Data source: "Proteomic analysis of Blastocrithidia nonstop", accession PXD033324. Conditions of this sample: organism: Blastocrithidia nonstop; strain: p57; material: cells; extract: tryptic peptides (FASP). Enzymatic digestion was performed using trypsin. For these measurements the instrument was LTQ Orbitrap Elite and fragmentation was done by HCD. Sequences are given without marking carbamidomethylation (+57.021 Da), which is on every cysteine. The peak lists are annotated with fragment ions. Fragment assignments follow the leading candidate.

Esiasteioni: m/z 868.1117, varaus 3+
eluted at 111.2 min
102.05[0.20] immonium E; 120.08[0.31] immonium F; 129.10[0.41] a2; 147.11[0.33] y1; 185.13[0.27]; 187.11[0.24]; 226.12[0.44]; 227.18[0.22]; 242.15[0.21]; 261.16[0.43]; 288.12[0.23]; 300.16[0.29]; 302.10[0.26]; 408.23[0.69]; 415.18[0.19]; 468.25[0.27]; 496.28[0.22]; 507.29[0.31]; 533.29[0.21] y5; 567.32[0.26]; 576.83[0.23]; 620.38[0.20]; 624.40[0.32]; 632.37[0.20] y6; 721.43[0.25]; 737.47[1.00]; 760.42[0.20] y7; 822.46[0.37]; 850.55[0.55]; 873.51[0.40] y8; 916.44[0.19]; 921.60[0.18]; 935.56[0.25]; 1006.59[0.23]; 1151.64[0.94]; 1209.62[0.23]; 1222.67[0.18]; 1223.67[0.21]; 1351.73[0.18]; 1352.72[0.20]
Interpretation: GVPQIEVSFDVDENSILQVSAIDK (confidence 0.60)